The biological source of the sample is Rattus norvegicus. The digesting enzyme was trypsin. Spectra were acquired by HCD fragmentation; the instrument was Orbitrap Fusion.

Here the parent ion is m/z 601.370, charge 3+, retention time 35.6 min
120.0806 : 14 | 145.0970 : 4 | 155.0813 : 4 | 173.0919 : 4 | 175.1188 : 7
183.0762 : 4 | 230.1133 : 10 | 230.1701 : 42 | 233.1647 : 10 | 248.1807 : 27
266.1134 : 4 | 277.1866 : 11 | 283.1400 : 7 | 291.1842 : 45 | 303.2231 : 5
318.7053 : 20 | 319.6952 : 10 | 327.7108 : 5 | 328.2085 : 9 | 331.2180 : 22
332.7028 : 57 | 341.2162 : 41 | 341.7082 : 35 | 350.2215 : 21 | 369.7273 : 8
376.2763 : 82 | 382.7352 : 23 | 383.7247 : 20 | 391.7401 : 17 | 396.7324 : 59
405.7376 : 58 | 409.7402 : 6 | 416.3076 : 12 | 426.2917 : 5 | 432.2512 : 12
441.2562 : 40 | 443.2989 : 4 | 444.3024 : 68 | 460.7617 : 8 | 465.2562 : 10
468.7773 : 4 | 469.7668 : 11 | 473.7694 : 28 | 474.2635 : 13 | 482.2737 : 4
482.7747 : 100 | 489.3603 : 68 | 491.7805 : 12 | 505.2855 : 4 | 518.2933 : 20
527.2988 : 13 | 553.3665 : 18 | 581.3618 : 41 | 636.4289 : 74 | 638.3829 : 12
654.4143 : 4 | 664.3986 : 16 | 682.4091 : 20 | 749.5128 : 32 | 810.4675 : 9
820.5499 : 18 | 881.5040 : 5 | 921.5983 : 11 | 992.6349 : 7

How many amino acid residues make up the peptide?
12 residues.

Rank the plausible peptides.
  [TMT6plex]-TLHTQATALFIK[TMT6plex] - 99%

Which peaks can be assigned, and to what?
y1 (376.2763); y2 (489.3603); y3 (636.4289); y4 (749.5128); y5 (820.5499); y6 (921.5983); y7 (992.6349); b1 (331.2180); b2 (444.3024); b3 (581.3618); b3²⁺ (291.1842); b4 (682.4091); b4²⁺ (341.7082); b5 (810.4675); b5²⁺ (405.7376); b6 (881.5040); b6²⁺ (441.2562); b7²⁺ (491.7805); b8²⁺ (527.2988); b2-H2O (426.2917); b4-H2O (664.3986); b4-H2O²⁺ (332.7028); b5-H2O²⁺ (396.7324); b6-H2O²⁺ (432.2512); b7-H2O²⁺ (482.7747); b8-H2O²⁺ (518.2933); a1 (303.2231); a2 (416.3076); a3 (553.3665); a4 (654.4143); int(AT-CO) (145.0970); int(AT-H2O) (155.0813); int(AT) (173.0919); int(TQ) (230.1133); imm. F (120.0806); tag ion (230.1701)

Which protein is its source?
Acyl-coenzyme A thioesterase THEM4 (Them4, Q566R0), residues 211 to 222.

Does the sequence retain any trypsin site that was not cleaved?
It has none.

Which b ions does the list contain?
b1, b2, b3, b4, b5, b6, b7 and b8.